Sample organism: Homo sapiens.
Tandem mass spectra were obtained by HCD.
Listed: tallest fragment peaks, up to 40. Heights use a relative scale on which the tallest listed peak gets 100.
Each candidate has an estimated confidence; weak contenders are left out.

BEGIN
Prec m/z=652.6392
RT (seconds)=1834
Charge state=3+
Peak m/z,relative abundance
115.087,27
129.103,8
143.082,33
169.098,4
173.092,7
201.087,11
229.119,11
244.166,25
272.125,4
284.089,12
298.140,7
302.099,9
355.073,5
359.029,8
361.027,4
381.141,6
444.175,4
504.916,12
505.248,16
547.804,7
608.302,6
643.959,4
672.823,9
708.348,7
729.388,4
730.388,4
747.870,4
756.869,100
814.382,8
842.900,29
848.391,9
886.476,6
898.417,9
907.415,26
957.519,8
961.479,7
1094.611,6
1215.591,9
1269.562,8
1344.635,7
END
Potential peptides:
1) AAEGDPAEEEAEAQ(deam)RALVV, 90%
Mods: deamidation on Q14 | Chemical formula: C81H130N22O34 | Calculated monoisotopic mass: 1954.9120 Da | Mass error: -8.3 ppm | Cleavages seen: 9 of 18 | Protein match: Protein FAM43A (FAM43A, Q8N2R8) | Residues: 286-304 | Neutral mass: 1954.896 Da | Residues the ladder does not order: E12-V19
Marked peaks: a2 = 115.087; b2 = 143.082; b3 = 272.125; b5 = 444.175; y11^2 = 608.302; y12^2 = 672.823; y13^2 = 708.348; y14-H2O^2 = 747.870; y14^2 = 756.869; y15^2 = 814.382; y16^2 = 842.900; y8 = 886.476; y17-H2O^2 = 898.417; y17^2 = 907.415; y9 = 957.519; y11 = 1215.591; y12 = 1344.635